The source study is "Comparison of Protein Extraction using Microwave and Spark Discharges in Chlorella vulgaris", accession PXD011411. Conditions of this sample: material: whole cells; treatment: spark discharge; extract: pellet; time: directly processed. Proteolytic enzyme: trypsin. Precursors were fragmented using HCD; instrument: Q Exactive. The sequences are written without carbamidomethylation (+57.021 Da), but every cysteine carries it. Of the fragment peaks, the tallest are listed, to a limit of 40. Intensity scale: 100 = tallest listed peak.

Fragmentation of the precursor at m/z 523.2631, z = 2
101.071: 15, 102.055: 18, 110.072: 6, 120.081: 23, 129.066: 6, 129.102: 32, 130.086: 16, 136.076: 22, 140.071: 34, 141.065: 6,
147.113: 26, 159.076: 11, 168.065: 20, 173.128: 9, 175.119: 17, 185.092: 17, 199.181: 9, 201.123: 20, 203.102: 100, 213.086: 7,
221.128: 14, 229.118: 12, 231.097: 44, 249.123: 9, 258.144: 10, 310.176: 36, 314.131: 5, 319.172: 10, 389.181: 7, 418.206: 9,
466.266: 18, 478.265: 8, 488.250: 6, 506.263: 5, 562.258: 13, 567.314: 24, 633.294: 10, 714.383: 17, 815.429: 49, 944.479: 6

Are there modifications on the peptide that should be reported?
None.

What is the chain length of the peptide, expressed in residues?
Peptide length = 9 residues.

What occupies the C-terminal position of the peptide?
Lysine, written K.

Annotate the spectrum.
[(147.11, "y1"), (310.18, "y2"), (466.27, "y4"), (567.31, "y5"), (714.38, "y6"), (815.43, "y7"), (944.48, "y8"), (231.10, "b2"), (129.10, "y1-H2O"), (130.09, "y1-NH3"), (213.09, "b2-H2O"), (314.13, "b3-H2O"), (203.10, "a2"), (141.07, "int(TG-H2O)"), (159.08, "int(TG)"), (221.13, "int(TF-CO)"), (249.12, "int(TF)"), (258.14, "int(TGV)"), (102.06, "immonium E"), (120.08, "immonium F"), (136.08, "immonium Y")]

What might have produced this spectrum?
* TETFTGVYK (0.99)

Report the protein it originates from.
40S ribosomal protein S7 (D9Q98_009931, A0A9D4TFR3), residues 168 to 176.

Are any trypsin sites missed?
No missed sites.

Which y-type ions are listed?
y1, y2, y4, y5, y6, y7 and y8.